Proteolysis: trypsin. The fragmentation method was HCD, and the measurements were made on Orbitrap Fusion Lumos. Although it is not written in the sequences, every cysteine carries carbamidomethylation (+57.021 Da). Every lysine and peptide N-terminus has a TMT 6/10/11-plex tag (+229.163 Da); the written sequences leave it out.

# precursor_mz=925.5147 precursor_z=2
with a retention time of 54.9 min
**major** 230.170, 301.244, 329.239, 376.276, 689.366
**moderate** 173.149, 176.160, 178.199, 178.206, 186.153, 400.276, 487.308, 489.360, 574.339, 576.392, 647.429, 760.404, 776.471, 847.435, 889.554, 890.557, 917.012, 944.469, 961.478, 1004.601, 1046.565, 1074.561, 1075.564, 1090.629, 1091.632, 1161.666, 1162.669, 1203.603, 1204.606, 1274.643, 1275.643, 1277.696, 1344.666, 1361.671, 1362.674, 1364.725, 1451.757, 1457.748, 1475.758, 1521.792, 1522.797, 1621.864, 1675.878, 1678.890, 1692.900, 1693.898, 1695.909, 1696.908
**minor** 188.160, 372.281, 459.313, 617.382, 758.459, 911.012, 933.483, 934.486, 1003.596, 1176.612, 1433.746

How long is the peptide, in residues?
Residues: 14.

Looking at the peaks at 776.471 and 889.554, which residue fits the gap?
The spacing comes out at 113.083. That corresponds to leucine or isoleucine (L/I), residue mass 113.084.

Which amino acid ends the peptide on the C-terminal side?
Lysine, symbol K.

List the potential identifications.
VASSDASNIEASIK
Reliability: very high

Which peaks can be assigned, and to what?
376.276 y1
489.360 y2
576.392 y3
647.429 y4
776.471 y5
889.554 y6
1003.596 y7
1090.629 y8
1161.666 y9
1521.792 y13
329.239 b1
400.276 b2
487.308 b3
574.339 b4
689.366 b5
760.404 b6
847.435 b7
961.478 b8
1074.561 b9
1203.603 b10
1274.643 b11
1361.671 b12
758.459 y5-H2O
301.244 a1
372.281 a2
459.313 a3
933.483 a8
1046.565 a9
230.170 cleaved tag
934.486 a8 isotope
1204.606 b10 isotope

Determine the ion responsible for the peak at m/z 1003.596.
At m/z 1003.596 the ion is y7, which denotes the last 7 residues (NIEASIK), charge 1+.

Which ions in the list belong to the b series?
b1, b2, b3, b4, b5, b6, b7, b8, b9, b10, b11 and b12.